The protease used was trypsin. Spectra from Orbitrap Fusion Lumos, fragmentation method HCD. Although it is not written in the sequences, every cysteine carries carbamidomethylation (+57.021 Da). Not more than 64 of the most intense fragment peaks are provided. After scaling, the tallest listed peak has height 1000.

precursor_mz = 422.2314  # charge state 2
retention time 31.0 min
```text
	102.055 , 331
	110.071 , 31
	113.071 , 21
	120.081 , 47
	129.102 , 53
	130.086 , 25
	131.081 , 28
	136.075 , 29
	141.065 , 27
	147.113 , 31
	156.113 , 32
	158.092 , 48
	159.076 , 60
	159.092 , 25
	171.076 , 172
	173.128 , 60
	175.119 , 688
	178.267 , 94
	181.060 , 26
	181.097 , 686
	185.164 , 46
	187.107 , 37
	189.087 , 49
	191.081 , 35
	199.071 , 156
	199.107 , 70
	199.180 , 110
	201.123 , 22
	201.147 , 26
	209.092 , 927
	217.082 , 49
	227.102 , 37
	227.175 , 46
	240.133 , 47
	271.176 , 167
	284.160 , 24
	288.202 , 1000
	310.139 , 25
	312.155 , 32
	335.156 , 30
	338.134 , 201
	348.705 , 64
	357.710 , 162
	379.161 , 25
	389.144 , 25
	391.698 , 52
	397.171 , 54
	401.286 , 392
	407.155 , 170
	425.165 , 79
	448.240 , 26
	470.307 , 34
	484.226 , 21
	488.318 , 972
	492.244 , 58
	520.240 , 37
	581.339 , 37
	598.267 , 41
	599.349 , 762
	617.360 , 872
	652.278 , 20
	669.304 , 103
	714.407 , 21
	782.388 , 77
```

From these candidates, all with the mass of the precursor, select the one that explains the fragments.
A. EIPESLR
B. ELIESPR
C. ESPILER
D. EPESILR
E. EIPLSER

Final answer: D, EPESILR. How many b and y ions match? 4 for A, 3 for B, 4 for C, 8 for D and 3 for E.

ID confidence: near certain
Fragment ions: 288.202: y(2) | 488.318: y(4) | 209.092: b(2)-H2O | 617.360: y(5) | 599.349: y(5)-H2O | 175.119: y(1) | 401.286: y(3) | 102.055: a(1) | 338.134: b(3)-H2O | 271.176: y(2)-NH3 | 357.710: y(6)^2 | 199.071: internal ES-H2O | 199.180: internal IL-CO | 425.165: b(4)-H2O | 199.107: a(2) | 348.705: y(6)-H2O^2 | 173.128: internal SI-CO | 217.082: internal ES | 189.087: internal ES-CO | 158.092: y(1)-NH3 | 227.175: internal IL | 227.102: b(2) | 470.307: y(4)-H2O | 201.123: internal SI | 714.407: y(6)